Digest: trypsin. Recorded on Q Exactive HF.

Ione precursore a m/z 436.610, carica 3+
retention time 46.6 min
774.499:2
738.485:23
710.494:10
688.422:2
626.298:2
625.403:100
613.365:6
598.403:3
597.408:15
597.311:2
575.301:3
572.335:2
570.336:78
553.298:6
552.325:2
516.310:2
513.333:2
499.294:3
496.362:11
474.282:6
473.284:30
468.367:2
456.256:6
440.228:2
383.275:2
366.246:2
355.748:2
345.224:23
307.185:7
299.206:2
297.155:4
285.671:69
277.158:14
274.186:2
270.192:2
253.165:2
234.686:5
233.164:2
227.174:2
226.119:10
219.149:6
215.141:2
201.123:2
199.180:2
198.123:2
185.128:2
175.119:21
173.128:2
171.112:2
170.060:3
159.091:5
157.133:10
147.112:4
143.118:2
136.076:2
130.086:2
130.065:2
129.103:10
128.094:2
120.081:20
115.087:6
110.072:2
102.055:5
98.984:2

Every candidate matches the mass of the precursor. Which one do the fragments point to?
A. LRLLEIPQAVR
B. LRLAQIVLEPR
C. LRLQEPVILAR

A fits best.

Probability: 0.99
Annotation:
175.119,y1
274.186,y2
345.224,y3
473.284,y4
570.336,y5
285.671,y5++
270.192,b2
383.275,b3
496.362,b4
625.403,b5
738.485,b6
456.256,y4-NH3
277.158,y5-NH3++
253.165,b2-NH3
366.246,b3-NH3
468.367,a4
597.408,a5
710.494,a6
143.118,AV-CO internal
171.112,AV internal
198.123,PQ-CO internal
199.180,LL-CO internal
226.119,PQ internal
227.174,LL internal
297.155,PQA internal
102.055,immonium E